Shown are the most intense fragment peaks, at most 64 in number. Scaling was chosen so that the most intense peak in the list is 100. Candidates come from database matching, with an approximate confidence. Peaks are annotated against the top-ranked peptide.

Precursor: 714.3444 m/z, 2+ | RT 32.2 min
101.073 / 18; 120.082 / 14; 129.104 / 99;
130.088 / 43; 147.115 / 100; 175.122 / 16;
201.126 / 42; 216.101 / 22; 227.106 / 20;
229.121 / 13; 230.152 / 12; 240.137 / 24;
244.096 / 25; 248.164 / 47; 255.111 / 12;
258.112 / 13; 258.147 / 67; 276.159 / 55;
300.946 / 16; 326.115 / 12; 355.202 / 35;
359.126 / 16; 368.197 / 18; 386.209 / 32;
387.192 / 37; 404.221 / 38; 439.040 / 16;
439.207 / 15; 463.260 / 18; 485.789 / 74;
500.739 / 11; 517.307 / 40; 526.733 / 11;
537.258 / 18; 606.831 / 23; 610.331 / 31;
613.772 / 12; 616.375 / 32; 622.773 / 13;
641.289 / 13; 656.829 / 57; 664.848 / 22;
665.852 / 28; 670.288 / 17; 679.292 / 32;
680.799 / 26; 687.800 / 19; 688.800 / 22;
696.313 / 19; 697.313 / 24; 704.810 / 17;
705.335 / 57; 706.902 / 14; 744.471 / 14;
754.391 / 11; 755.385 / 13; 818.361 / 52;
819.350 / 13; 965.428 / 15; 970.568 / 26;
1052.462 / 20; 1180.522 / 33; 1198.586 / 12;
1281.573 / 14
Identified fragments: 147.115 is y1; 248.164 is y2; 463.260 is y4; 610.331 is y5; 656.829 is y11++; 818.361 is b7; 965.428 is b8; 1052.462 is b9; 526.733 is b9++; 1180.522 is b10; 1281.573 is b11; 641.289 is b11++; 129.104 is y1-H2O; 130.088 is y1-NH3; 230.152 is y2-H2O; 255.111 is b2-NH3; 368.197 is b3-NH3; 705.335 is precursor-H2O++; 101.073 is immonium Q; 120.082 is immonium F
Best hit: DRLTGC[Carbamidomethyl]DFSQTK 99%
Formula: C58H94N18O22S
Calculated mass: 1426.6511 Da
Error: +16.2 ppm
Explained intensity: 39%
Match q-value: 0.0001
Precursor neutral mass: 1426.674 Da
Order taken from the database: R2-D7

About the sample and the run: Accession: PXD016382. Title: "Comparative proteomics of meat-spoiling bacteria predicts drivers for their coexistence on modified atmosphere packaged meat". Experimental condition: material: bacterial cells; medium: meat simulation medium; time: exponential growth phase. The proteins had been digested by trypsin. Acquisition details: instrument Q Exactive HF-X, fragmentation HCD.